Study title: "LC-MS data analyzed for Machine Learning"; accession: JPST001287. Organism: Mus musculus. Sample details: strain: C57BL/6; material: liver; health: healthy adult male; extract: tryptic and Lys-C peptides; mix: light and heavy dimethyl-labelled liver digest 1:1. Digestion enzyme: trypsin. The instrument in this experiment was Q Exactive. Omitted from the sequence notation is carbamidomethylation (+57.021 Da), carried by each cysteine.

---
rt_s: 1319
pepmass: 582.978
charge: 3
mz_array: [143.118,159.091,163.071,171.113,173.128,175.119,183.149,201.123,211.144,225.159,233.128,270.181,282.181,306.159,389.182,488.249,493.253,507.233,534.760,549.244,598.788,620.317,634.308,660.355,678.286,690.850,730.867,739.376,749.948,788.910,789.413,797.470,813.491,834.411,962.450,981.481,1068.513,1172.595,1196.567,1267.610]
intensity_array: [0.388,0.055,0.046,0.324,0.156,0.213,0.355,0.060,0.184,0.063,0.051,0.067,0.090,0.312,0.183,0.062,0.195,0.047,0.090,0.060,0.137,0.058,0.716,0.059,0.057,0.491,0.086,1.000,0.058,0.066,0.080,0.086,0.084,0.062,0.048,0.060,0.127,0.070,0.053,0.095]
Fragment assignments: y1+ = 175.119, y2+ = 306.159, y4+ = 549.244, y5+ = 678.286, y6+ = 834.411, y7+ = 981.481, y8+ = 1068.513, y8++ = 534.760, y9+ = 1196.567, y9++ = 598.788, y10+ = 1267.610, y10++ = 634.308, y11++ = 690.850, y12++ = 739.376, y12+++ = 493.253, y13++ = 788.910, b2+ = 171.113, b3+ = 270.181, y12-NH3++ = 730.867, a2+ = 143.118, internal PL-CO = 183.149, internal PL = 211.144, internal PLA = 282.181, y13++ M+1 = 789.413
First choice: GIVPLAQSFK(me2)ENEMR (confidence 0.90)
Explained intensity: 82%; Cleavages seen: 12 of 14; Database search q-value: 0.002; Observed mass: 1745.912 Da; Stretches of unproven order: G1-I2, N12-E13